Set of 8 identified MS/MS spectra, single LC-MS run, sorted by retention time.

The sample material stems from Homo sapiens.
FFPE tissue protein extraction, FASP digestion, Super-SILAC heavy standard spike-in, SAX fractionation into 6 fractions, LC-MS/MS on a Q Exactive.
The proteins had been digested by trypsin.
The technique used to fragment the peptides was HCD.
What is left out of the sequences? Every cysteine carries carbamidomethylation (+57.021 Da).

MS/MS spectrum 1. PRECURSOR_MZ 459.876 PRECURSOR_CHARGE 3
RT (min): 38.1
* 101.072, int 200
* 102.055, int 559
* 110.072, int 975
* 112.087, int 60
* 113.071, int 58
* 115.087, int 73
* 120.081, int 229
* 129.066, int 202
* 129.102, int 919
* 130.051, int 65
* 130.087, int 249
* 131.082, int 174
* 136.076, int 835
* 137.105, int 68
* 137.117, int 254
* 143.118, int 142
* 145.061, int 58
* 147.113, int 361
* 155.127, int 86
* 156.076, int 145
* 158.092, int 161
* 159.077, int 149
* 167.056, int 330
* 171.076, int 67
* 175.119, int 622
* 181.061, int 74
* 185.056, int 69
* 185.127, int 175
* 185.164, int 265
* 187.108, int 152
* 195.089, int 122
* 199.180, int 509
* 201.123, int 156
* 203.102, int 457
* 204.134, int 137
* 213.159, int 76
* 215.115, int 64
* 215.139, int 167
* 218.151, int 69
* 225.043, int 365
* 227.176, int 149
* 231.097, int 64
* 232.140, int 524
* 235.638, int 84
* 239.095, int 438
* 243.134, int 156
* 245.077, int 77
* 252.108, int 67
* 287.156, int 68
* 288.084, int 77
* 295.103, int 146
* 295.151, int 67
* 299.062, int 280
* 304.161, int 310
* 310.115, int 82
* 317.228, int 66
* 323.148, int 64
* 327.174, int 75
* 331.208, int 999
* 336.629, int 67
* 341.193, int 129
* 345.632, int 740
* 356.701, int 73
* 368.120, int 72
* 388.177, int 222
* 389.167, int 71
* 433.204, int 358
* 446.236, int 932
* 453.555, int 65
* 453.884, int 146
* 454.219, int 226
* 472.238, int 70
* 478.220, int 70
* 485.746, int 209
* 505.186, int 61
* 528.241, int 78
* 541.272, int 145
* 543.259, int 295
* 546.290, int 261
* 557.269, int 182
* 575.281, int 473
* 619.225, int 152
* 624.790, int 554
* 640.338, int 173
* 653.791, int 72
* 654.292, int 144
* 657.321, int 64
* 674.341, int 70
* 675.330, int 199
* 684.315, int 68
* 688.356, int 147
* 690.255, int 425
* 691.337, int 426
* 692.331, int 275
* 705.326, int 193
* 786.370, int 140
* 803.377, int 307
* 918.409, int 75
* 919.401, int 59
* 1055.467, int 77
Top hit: AGGHHN(deam)DLEDVGR - 0.99
Matched intensity: 38% | Organism: Homo sapiens | Observed mass: 1376.606 Da
Labelled peaks: a2 at 101.072, E immonium at 102.055, H immonium at 110.072, R-NH3 immonium at 112.087, b2 at 129.066, a3 at 158.092, y1 at 175.119, y2-NH3 at 215.115, y2 at 232.140, GGH internal at 252.108, a4 at 295.151, b4 at 323.148, y3 at 331.208, b7-H2O^2 at 336.629, b7^2 at 345.632, HN(deam)D internal at 368.120, GGHH internal at 389.167, y4 at 446.236, y9^2 at 528.241, y5-H2O at 557.269, y5 at 575.281, y12^2 at 653.791, y6 at 688.356, b7 at 690.255, y7-NH3 at 786.370, y7 at 803.377, y8 at 918.409, y9 at 1055.467

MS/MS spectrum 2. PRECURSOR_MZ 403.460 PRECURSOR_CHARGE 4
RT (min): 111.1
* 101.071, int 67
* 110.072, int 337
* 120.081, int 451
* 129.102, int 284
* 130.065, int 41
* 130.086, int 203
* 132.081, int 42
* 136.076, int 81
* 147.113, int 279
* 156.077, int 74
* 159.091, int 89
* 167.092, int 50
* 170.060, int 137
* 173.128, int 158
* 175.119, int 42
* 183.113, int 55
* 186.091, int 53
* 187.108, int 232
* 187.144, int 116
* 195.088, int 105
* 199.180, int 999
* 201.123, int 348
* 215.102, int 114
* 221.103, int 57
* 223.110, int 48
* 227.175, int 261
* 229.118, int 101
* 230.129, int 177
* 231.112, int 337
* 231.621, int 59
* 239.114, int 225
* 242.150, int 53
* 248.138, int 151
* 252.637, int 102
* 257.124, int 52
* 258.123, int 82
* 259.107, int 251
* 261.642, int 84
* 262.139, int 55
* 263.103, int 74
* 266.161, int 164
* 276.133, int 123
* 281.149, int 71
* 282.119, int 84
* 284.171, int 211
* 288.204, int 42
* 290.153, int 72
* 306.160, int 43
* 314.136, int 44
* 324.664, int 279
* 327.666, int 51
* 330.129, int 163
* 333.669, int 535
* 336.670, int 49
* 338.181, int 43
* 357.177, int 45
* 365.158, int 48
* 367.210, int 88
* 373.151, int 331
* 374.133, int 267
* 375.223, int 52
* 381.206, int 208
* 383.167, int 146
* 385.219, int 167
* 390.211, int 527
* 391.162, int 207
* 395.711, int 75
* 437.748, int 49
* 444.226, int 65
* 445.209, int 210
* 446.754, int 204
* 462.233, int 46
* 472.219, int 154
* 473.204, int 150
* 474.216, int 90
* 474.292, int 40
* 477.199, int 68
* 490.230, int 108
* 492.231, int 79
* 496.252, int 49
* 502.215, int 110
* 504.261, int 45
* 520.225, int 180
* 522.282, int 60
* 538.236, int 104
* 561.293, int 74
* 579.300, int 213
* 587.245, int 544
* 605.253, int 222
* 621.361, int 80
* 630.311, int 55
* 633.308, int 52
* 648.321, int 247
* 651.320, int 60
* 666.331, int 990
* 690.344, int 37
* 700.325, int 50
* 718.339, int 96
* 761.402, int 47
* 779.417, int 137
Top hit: QFDVDILISGHTHK as its M+1 isotope - 0.90
Matched intensity: 79% | Organism: Homo sapiens | Observed mass: 1609.811 Da (M+1 peak)
Labelled peaks: a1 at 101.071, H immonium at 110.072, F immonium at 120.081, y1-H2O at 129.102, y1-NH3 at 130.086, y1 at 147.113, GH-CO internal at 167.092, IS-CO internal at 173.128, IS-H2O internal at 183.113, DV-CO internal at 187.108, GH internal at 195.088, IL-CO internal at 199.180, IS internal at 201.123, DV internal at 215.102, HT-H2O internal at 221.103, IL internal at 227.175, DI internal at 229.118, HT internal at 239.114, a2 at 248.138, y4-H2O^2 at 252.637, b2-H2O at 258.123, b2-NH3 at 259.107, y4^2 at 261.642, FD internal at 263.103, y2-H2O at 266.161, b2 at 276.133, y5-H2O^2 at 281.149, SGH internal at 282.119, y2 at 284.171, y5^2 at 290.153, y6-H2O^2 at 324.664, DVD internal at 330.129, y6^2 at 333.669, y3-H2O at 367.210, b3-H2O at 373.151, b3-NH3 at 374.133, y7-H2O^2 at 381.206, SGHT internal at 383.167, y3 at 385.219, y7^2 at 390.211, b3 at 391.162, y8-H2O^2 at 437.748, y8^2 at 446.754, a4 at 462.233, b4-H2O at 472.219, b4-NH3 at 473.204, FDVD internal at 477.199, b4 at 490.230, y4 at 522.282, y5-H2O at 561.293, y5 at 579.300, b5-H2O at 587.245, b5 at 605.253, y6-H2O at 648.321, y6 at 666.331, a6 at 690.344, b6-H2O at 700.325, b6 at 718.339, y7-H2O at 761.402, y7 at 779.417

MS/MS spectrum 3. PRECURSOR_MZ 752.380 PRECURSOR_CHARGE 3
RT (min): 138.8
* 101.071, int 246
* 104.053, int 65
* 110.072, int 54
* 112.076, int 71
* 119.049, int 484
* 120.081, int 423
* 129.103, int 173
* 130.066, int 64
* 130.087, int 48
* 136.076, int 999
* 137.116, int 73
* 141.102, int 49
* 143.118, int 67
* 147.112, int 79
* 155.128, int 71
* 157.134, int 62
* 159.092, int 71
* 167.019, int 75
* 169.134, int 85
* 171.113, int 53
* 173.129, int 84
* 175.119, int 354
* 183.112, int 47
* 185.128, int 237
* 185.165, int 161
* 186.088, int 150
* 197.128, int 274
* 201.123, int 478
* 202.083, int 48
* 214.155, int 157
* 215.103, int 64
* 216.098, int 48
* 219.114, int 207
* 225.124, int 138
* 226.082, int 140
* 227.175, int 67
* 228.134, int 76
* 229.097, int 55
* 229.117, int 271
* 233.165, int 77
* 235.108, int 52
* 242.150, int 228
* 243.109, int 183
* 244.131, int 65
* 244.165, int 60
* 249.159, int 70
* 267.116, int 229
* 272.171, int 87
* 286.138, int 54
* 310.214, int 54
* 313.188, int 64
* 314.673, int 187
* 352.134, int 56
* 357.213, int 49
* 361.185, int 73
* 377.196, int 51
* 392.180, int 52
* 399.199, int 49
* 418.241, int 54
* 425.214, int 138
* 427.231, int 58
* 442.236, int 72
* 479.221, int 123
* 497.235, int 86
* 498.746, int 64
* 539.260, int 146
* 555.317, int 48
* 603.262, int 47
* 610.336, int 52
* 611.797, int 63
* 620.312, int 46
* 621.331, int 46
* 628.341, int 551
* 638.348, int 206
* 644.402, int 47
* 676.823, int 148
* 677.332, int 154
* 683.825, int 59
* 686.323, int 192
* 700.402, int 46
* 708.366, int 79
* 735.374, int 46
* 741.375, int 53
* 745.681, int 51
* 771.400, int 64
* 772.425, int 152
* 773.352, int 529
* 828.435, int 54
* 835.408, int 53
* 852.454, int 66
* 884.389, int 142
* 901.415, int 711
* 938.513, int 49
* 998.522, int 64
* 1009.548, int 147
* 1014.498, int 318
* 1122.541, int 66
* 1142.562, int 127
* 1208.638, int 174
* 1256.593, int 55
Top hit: QLANSLSGVQNQLQSFNSYR as its M+1 isotope - 0.90
Matched intensity: 52% | Organism: Homo sapiens | Observed mass: 2254.118 Da (M+1 peak)
Labelled peaks: a1 at 101.071, F immonium at 120.081, Y immonium at 136.076, LA-CO internal at 157.134, SL-CO internal at 173.129, y1 at 175.119, SL-H2O internal at 183.112, LA internal at 185.128, AN internal at 186.088, SL internal at 201.123, NS internal at 202.083, a2 at 214.155, QS internal at 216.098, b2-NH3 at 225.124, VQ internal at 228.134, SF internal at 235.108, b2 at 242.150, QN internal at 243.109, SGV internal at 244.131, b3 at 313.188, LSGV internal at 357.213, GVQN internal at 399.199, y3 at 425.214, b4 at 427.231, b5-NH3 at 497.235, y8-H2O^2 at 498.746, y4 at 539.260, y11-H2O^2 at 683.825, y5 at 686.323, b8 at 771.400, y6 at 773.352, b9-H2O at 852.454, y7-NH3 at 884.389, y7 at 901.415, b10 at 998.522, y8 at 1014.498, y9 at 1142.562, y10 at 1256.593

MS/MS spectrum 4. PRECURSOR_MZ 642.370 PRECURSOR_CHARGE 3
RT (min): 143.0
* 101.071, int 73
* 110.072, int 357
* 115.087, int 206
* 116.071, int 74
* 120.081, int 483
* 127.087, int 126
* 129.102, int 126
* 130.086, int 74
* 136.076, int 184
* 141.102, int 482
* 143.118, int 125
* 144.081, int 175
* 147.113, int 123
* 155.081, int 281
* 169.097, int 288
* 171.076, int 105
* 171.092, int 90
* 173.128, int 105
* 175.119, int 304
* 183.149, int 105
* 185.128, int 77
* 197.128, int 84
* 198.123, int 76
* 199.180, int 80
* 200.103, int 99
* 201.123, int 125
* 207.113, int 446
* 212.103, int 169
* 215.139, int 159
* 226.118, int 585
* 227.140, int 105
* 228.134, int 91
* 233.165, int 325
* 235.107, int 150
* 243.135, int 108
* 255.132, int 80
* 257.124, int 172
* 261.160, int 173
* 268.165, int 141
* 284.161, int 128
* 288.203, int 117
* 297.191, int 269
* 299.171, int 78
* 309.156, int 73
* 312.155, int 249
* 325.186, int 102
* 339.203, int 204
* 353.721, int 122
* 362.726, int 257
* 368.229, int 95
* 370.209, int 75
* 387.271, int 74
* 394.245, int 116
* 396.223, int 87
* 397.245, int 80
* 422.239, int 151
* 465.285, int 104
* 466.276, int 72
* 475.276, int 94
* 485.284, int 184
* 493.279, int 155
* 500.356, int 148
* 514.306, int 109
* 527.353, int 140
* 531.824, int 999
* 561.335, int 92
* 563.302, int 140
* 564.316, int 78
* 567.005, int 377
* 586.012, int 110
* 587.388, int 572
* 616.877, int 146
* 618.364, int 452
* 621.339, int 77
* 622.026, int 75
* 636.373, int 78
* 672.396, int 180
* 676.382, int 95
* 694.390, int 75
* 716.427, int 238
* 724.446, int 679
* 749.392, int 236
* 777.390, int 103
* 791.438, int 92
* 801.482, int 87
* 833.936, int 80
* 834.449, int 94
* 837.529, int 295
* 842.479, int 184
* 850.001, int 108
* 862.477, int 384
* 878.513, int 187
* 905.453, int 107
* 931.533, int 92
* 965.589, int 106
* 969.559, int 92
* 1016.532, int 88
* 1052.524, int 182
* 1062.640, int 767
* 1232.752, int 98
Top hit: APGPGLAQGLPQLHSLVLR as its M+1 isotope - 0.90
Matched intensity: 62% | Organism: Homo sapiens | Observed mass: 1924.088 Da (M+1 peak)
Labelled peaks: Q immonium at 101.071, H immonium at 110.072, PG-CO internal at 127.087, a2 at 141.102, PG internal at 155.081, b2 at 169.097, SL-CO internal at 173.128, y1 at 175.119, LA internal at 185.128, a3 at 198.123, AQ internal at 200.103, SL internal at 201.123, GPG internal at 212.103, b3 at 226.118, AQG internal at 257.124, PGL internal at 268.165, y2 at 288.203, QGL internal at 299.171, PGPG internal at 309.156, GPGL internal at 325.186, LPQ internal at 339.203, y6-H2O^2 at 353.721, y6^2 at 362.726, GLAQ internal at 370.209, y3 at 387.271, QGLP internal at 396.223, PGPGL internal at 422.239, a6 at 465.285, b6 at 493.279, y4 at 500.356, y9^2 at 531.824, b7 at 564.316, y16^3 at 567.005, y17^3 at 586.012, y5 at 587.388, y11^2 at 616.877, y18^3 at 618.364, y12-NH3^2 at 672.396, y13^2 at 716.427, y6 at 724.446, b9 at 749.392, y15^2 at 801.482, y7 at 837.529, y16^2 at 850.001, b10 at 862.477, y17^2 at 878.513, y8 at 965.589, y9 at 1062.640, y11 at 1232.752

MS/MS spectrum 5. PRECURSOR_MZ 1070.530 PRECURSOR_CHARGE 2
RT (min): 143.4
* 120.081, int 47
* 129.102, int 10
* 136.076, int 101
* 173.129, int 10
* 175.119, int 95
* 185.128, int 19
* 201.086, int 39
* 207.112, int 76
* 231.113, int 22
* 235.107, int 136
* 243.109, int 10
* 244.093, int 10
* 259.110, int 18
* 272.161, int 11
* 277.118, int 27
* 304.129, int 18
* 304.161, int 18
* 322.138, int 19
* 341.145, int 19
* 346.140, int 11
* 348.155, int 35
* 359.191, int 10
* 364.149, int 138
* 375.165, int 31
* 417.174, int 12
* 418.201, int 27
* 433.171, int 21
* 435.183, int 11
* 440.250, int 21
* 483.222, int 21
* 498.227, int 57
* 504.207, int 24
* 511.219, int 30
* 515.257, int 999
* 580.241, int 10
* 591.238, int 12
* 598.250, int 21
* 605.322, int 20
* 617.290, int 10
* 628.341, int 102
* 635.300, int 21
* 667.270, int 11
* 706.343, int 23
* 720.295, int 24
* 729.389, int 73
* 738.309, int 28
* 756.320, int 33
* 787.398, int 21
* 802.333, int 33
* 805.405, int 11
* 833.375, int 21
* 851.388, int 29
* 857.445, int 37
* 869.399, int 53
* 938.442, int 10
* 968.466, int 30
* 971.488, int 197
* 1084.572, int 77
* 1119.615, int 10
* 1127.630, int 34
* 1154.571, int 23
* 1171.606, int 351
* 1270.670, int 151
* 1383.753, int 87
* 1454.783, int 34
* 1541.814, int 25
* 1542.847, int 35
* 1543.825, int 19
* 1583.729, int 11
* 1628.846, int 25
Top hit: YAEFSSALVSINQTIPNER as its M+1 isotope - 0.90
Matched intensity: 88% | Organism: Homo sapiens | Observed mass: 2139.045 Da (M+1 peak)
Labelled peaks: F immonium at 120.081, Y immonium at 136.076, y1 at 175.119, AL internal at 185.128, AE internal at 201.086, a2 at 207.112, b2 at 235.107, NQ internal at 243.109, NE internal at 244.093, SAL internal at 272.161, EF internal at 277.118, FSS-H2O internal at 304.129, y2 at 304.161, FSS internal at 322.138, PNE internal at 341.145, b3-H2O at 346.140, AEF internal at 348.155, SSAL internal at 359.191, b3 at 364.149, y3 at 418.201, AEFS internal at 435.183, QTIP internal at 440.250, a4 at 483.222, y4-NH3 at 498.227, b4 at 511.219, y4 at 515.257, b5-H2O at 580.241, b5 at 598.250, y5 at 628.341, b6-H2O at 667.270, y6 at 729.389, b7-H2O at 738.309, b7 at 756.320, b8-H2O at 851.388, y7 at 857.445, b8 at 869.399, b9 at 968.466, y8 at 971.488, y9 at 1084.572, y10-NH3 at 1154.571, y10 at 1171.606, y11 at 1270.670, y12 at 1383.753, y13 at 1454.783, y14 at 1541.814, y15 at 1628.846

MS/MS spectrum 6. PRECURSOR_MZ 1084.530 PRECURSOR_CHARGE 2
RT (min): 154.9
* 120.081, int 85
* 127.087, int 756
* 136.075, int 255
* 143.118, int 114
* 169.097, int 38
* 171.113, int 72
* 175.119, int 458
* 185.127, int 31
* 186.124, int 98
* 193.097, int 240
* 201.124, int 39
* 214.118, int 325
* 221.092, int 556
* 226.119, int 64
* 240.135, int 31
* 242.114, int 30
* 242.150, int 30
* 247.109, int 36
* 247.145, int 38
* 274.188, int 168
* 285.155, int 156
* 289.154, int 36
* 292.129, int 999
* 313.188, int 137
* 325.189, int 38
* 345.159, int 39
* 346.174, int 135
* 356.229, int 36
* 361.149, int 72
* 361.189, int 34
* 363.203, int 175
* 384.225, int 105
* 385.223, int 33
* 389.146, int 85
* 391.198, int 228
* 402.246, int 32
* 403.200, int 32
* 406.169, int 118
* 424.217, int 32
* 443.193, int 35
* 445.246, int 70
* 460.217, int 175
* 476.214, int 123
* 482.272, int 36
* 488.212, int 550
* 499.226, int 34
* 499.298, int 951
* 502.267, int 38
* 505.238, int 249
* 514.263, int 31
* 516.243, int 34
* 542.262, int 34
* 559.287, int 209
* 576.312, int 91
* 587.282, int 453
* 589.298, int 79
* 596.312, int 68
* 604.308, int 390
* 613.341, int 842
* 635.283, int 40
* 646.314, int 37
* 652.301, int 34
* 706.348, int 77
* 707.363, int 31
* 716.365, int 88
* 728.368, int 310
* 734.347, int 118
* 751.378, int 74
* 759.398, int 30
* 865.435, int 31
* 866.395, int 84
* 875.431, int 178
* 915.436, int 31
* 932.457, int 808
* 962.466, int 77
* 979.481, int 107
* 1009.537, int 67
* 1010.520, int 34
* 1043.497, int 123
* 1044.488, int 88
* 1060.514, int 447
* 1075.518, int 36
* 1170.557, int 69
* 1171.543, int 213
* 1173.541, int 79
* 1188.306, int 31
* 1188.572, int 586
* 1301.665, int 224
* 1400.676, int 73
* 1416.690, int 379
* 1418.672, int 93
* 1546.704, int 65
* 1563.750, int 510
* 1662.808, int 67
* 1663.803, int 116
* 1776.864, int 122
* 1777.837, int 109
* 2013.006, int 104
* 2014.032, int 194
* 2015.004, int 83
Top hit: GYAVNVFDIQQGFDNPQVR as its M+1 isotope - 0.90
Matched intensity: 78% | Organism: Homo sapiens | Observed mass: 2167.045 Da (M+1 peak)
Labelled peaks: F immonium at 120.081, Y immonium at 136.075, AV-CO internal at 143.118, AV internal at 171.113, y1 at 175.119, VN-CO internal at 186.124, a2 at 193.097, VN internal at 214.118, b2 at 221.092, PQ internal at 226.119, IQ internal at 242.150, VF internal at 247.145, y2 at 274.188, AVN internal at 285.155, b3 at 292.129, VNV internal at 313.188, PQV internal at 325.189, NVF internal at 361.189, a4 at 363.203, AVNV internal at 384.225, y3-NH3 at 385.223, b4 at 391.198, y3 at 402.246, NVFD internal at 476.214, y4-NH3 at 482.272, b5-NH3 at 488.212, y4 at 499.298, b5 at 505.238, a6 at 576.312, b6-NH3 at 587.282, y5-NH3 at 596.312, b6 at 604.308, y5 at 613.341, y6 at 728.368, b7-NH3 at 734.347, b7 at 751.378, b8 at 866.395, y7 at 875.431, y8-NH3 at 915.436, y8 at 932.457, b9-NH3 at 962.466, b9 at 979.481, y9-NH3 at 1043.497, y9 at 1060.514, parent-NH3^2 at 1075.518, y10-H2O at 1170.557, y10-NH3 at 1171.543, y10 at 1188.572, y11 at 1301.665, y12 at 1416.690, y13 at 1563.750, y14 at 1662.808, y14 M+1 at 1663.803, y15 at 1776.864

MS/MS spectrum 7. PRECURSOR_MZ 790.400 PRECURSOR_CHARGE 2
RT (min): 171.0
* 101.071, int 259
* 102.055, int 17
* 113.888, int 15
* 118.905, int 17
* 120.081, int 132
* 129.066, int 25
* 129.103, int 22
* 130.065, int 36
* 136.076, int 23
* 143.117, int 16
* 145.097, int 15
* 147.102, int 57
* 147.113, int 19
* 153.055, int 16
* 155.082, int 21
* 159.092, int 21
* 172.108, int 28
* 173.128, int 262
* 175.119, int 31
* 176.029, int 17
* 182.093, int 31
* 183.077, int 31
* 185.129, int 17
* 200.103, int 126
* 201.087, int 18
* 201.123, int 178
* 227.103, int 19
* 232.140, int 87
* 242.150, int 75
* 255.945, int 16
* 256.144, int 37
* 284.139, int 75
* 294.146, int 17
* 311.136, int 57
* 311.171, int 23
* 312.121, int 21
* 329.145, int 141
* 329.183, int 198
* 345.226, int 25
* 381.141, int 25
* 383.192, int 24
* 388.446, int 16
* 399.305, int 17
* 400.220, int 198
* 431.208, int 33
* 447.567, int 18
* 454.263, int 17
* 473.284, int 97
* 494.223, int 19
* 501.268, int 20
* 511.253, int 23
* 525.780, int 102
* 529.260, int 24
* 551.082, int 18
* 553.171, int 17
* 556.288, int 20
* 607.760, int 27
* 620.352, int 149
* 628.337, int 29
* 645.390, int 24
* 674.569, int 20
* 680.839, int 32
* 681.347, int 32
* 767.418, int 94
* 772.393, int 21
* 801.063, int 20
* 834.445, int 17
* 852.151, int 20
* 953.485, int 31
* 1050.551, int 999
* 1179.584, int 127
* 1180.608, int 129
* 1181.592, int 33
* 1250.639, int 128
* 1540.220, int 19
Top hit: SLQAEPWFFGAIGR as its M+1 isotope - 0.90
Matched intensity: 82% | Organism: Homo sapiens | Observed mass: 1578.785 Da (M+1 peak)
Labelled peaks: Q immonium at 101.071, E immonium at 102.055, F immonium at 120.081, GA internal at 129.066, W immonium at 159.092, QA-CO internal at 172.108, a2 at 173.128, y1 at 175.119, AE-H2O internal at 183.077, AI internal at 185.129, QA internal at 200.103, AE internal at 201.087, b2 at 201.123, EP internal at 227.103, y2 at 232.140, LQ internal at 242.150, PW-CO internal at 256.144, PW internal at 284.139, QAE-H2O internal at 311.136, b3-H2O at 311.171, QAE internal at 329.145, b3 at 329.183, y3 at 345.226, b4-NH3 at 383.192, b4 at 400.220, PWF internal at 431.208, y5 at 473.284, a5 at 501.268, b5-H2O at 511.253, y9^2 at 525.780, b5 at 529.260, y6 at 620.352, y12-H2O^2 at 680.839, y12-NH3^2 at 681.347, y7 at 767.418, y8 at 953.485, y9 at 1050.551, y10 at 1179.584, y11 at 1250.639

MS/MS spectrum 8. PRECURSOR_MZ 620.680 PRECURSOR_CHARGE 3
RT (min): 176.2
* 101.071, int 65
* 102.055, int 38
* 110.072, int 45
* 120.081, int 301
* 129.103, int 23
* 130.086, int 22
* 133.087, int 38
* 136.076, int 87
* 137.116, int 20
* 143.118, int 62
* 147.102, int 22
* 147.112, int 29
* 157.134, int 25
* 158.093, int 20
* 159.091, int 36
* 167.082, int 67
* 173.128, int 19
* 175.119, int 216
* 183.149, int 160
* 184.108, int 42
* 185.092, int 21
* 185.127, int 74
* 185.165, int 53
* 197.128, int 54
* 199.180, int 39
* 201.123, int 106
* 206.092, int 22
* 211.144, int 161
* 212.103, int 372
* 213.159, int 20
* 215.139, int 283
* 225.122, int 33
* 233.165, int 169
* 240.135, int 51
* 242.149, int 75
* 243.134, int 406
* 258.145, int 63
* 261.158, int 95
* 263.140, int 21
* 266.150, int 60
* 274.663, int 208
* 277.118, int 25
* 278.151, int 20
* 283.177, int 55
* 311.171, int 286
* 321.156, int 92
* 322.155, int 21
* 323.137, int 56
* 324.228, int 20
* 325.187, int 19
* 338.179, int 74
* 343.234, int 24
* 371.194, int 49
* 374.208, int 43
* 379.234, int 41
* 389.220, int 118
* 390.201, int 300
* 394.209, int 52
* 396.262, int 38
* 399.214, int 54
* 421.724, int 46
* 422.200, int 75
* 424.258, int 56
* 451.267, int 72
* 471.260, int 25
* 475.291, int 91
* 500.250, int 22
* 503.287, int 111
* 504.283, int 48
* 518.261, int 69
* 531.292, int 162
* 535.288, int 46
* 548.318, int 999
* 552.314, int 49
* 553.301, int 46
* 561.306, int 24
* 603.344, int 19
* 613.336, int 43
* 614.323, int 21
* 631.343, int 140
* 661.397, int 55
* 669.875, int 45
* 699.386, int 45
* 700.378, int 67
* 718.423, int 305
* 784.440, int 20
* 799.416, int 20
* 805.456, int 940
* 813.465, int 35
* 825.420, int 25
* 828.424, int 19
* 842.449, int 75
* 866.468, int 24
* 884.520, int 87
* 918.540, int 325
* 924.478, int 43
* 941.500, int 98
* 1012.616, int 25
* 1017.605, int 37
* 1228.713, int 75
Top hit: LEFIQPNVISGIPIYR as its M+1 isotope - 0.90
Matched intensity: 81% | Organism: Homo sapiens | Observed mass: 1859.018 Da (M+1 peak)
Labelled peaks: Q immonium at 101.071, E immonium at 102.055, F immonium at 120.081, Y immonium at 136.076, y1-NH3 at 158.093, IS-CO internal at 173.128, y1 at 175.119, IP-CO internal at 183.149, PN-CO internal at 184.108, VI-CO internal at 185.165, IS internal at 201.123, IP internal at 211.144, PN internal at 212.103, VI internal at 213.159, a2 at 215.139, b2-H2O at 225.122, FI-CO internal at 233.165, ISG-H2O internal at 240.135, IQ internal at 242.149, b2 at 243.134, ISG internal at 258.145, FI internal at 261.158, y4-NH3^2 at 266.150, y4^2 at 274.663, EF internal at 277.118, PNV internal at 311.171, y2-NH3 at 321.156, IPI internal at 324.228, y2 at 338.179, PIY internal at 374.208, FIQ internal at 389.220, b3 at 390.201, PNVI internal at 424.258, y3 at 451.267, a4 at 475.291, b4 at 503.287, EFIQ internal at 518.261, y4-NH3 at 531.292, y4 at 548.318, b5-H2O at 613.336, b5-NH3 at 614.323, b5 at 631.343, y5 at 661.397, y12-H2O^2 at 669.875, y6 at 718.423, y7 at 805.456, b7-NH3 at 825.420, b7 at 842.449, y8 at 918.540, b8-NH3 at 924.478, b8 at 941.500, y9 at 1017.605, y11 at 1228.713